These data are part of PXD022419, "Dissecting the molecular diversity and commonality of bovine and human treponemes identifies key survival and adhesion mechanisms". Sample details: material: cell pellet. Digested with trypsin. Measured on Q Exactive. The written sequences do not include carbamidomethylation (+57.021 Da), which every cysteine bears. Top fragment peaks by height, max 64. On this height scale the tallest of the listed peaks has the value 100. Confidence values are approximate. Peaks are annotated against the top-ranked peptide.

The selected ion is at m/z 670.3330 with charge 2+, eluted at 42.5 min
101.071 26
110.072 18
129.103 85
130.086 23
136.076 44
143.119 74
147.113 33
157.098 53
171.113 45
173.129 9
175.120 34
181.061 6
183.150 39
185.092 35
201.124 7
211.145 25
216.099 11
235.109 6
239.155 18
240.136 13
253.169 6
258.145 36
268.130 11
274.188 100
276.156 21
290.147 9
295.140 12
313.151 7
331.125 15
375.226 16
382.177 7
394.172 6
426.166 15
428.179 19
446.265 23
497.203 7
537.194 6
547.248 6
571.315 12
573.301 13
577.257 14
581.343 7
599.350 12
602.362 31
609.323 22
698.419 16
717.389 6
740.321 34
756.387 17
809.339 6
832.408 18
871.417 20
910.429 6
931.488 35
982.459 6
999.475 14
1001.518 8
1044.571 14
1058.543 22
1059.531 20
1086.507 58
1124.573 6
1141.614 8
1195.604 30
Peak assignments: 147.113 y1 +K, 276.156 y2 +E, 375.226 y3 +V, 446.265 y4 +A, 609.323 y5 +Y, 756.387 y6 +F, 871.417 y7 +D, 999.475 y8 +Q, 1086.507 y9 +S, 157.098 b2 +GV, 130.086 y1-NH3, 258.145 y2-H2O, 982.459 y8-NH3, 129.103 a2, 295.140 internal PSQ-H2O, 313.151 internal PSQ, 331.125 internal SQD, 382.177 internal FYA, 426.166 internal DFY, 428.179 internal PSQD, 497.203 internal DFYA, 101.071 imm Q, 136.076 imm Y
Match: GVPSQDFYAVEK
Probability correct: 0.99
Alternative assignments: none in contention
PTMs: none | Chemical formula: C61H90N14O20 | Theoretical neutral mass: 1338.6456 Da | Error: +4.4 ppm | Explained intensity: 42% | Backbone bonds with an ion: 10 of 11 | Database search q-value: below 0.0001